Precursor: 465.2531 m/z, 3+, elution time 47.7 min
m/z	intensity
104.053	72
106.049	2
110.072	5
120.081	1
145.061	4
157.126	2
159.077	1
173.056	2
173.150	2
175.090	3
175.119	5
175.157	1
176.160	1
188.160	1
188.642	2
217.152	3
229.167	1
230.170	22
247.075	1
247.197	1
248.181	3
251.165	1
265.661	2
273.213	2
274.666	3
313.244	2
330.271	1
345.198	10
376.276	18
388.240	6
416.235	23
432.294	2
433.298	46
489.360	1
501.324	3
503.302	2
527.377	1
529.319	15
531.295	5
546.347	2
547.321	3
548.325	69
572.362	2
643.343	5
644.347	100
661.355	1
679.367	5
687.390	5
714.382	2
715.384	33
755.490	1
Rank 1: [TMT6plex]-DALDAMN[Deamidated]GK[TMT6plex]
Certainty: high
Mods: a TMT 6/10/11-plex tag on the N-terminus, deamidation on N7 and a TMT 6/10/11-plex tag on K9; Formula: C53[13C]8H102N12[15N]2O20S; Monoisotopic mass: 1392.7325 Da; Error: +3.6 ppm; Intensity explained: 88%; Bonds covered: 8 of 8; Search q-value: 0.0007; From protein: Cold inducible RNA binding protein a (cirbpa, I3JV94); Residues: 61-69; Protein's organism: Oreochromis niloticus; Neutral mass: 1392.737 Da
Assignments:
imm. M	104.053
N[Deamidated]G-CO internal	145.061
N[Deamidated]G internal	173.056
y1^2	188.642
y2^2	217.152
whole tag	230.170
MN[Deamidated] internal	247.075
y3^2	274.666
b1	345.198
y1	376.276
a2	388.240
b2	416.235
y2	433.298
a3	501.324
b3	529.319
y3-NH3	531.295
y3	548.325
b4	644.347
y4-H2O	661.355
y4	679.367
a5	687.390
b5	715.384

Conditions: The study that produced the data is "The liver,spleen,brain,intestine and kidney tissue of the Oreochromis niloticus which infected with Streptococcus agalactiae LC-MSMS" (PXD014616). Sample origin: Oreochromis niloticus niloticus. Nile tilapia were infected with a virulent Streptococcus agalactiae strain (HN016) or its attenuated passage-derived strain (YM001), alongside uninfected controls, to study how the pathogen causes acute meningitis. Host tissues were analysed by TMT-labelled quantitative proteomics with high-pH peptide fractionation. Recorded for this sample: fraction: 5. Protease: trypsin. Spectra were acquired by HCD fragmentation; the instrument was Q Exactive.